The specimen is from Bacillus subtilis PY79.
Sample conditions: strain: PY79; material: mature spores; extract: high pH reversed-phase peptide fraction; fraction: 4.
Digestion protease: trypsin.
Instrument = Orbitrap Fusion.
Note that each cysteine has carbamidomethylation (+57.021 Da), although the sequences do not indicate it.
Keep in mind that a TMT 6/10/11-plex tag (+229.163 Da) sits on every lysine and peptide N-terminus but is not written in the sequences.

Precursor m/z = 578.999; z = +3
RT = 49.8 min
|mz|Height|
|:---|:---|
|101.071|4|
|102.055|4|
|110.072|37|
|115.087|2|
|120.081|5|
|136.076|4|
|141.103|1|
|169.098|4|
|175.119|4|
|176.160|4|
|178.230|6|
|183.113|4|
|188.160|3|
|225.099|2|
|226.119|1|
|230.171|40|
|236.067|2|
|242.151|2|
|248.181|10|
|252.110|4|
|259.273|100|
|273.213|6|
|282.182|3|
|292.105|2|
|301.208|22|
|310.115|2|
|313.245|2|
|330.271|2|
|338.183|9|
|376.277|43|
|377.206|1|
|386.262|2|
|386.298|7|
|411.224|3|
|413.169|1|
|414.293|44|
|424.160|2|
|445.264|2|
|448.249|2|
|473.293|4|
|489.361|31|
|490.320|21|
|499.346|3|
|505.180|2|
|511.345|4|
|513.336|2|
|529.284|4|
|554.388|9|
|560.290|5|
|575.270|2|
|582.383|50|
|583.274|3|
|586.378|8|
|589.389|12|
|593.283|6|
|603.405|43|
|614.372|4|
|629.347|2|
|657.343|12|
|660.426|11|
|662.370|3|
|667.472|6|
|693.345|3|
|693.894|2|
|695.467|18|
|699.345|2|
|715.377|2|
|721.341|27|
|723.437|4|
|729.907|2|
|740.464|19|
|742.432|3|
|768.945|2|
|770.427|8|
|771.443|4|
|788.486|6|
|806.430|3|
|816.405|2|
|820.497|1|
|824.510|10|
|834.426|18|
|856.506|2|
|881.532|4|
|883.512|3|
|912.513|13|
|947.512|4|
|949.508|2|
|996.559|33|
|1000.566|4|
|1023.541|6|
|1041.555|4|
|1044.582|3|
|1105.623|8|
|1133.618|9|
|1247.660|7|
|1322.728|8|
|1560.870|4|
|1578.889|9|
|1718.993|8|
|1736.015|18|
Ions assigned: 376.277 -> y(1), 490.320 -> y(2), 589.389 -> y(3), 660.426 -> y(4), 788.486 -> y(5), 377.206 -> b(1), 593.283 -> b(3), 721.341 -> b(4), 834.426 -> b(5), 947.512 -> b(6), 473.293 -> y(2)-NH3, 529.284 -> b(3)-CH4SO, 575.270 -> b(3)-H2O, 657.343 -> b(4)-CH4SO, 770.427 -> b(5)-CH4SO, 883.512 -> b(6)-CH4SO, 693.345 -> a(4), 806.430 -> a(5), 101.071 -> imm Q, 102.055 -> imm E, 230.171 -> tag ion
What it could be: {"M(+15.99)SEQLIQAVNK": 0.99}
Modified residues: oxidation on M1; Formula: C69[13C]8H133N17[15N]2O23S; Calculated monoisotopic mass: 1733.9752 Da; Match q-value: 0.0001; Species: Bacillus subtilis; Observed mass: 1733.975 Da; Residues the ladder does not order: S2-E3